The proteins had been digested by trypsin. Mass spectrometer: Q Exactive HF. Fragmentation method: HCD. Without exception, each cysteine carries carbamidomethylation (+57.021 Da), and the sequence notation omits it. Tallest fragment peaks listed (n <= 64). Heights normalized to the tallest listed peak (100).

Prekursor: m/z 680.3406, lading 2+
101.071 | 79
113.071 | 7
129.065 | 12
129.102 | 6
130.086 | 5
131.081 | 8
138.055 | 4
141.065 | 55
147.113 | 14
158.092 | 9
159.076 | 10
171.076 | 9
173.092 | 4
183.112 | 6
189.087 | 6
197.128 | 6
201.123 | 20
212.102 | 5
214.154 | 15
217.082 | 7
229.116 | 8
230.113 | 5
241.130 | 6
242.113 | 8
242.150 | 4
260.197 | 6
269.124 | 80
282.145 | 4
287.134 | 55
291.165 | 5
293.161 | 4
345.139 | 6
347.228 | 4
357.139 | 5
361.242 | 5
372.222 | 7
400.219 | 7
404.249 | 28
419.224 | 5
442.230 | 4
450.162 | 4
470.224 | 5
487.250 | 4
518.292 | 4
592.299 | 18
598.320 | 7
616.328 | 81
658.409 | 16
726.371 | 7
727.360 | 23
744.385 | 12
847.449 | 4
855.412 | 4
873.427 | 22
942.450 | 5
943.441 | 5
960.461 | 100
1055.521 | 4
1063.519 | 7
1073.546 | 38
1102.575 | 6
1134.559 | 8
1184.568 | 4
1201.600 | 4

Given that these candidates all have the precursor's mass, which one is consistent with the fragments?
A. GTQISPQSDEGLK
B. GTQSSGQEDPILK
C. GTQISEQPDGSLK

The peptide is GTQISEQPDGSLK (C). Number of matched b and y ions: 10 for A, 6 for B and 14 for C.

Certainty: 0.99
Peak labels:
- 101.071: immonium Q
- 129.102: y1-H2O
- 130.086: y1-NH3
- 131.081: a2
- 141.065: b2-H2O
- 147.113: y1
- 159.076: b2
- 183.112: internal IS-H2O
- 189.087: internal SE-CO
- 201.123: internal IS
- 212.102: internal TQ-H2O
- 214.154: internal QI-CO
- 217.082: internal SE
- 230.113: internal TQ
- 242.150: internal QI
- 260.197: y2
- 269.124: b3-H2O
- 287.134: b3
- 345.139: internal SEQ
- 347.228: y3
- 357.139: internal PDGS
- 372.222: a4
- 400.219: b4
- 404.249: y4
- 470.224: b5-NH3
- 487.250: b5
- 592.299: y11-H2O^2+
- 598.320: y6-H2O
- 616.328: y6
- 726.371: y7-H2O
- 727.360: y7-NH3
- 744.385: y7
- 855.412: y8-H2O
- 873.427: y8
- 942.450: y9-H2O
- 943.441: y9-NH3
- 960.461: y9
- 1073.546: y10
- 1184.568: y11-NH3
- 1201.600: y11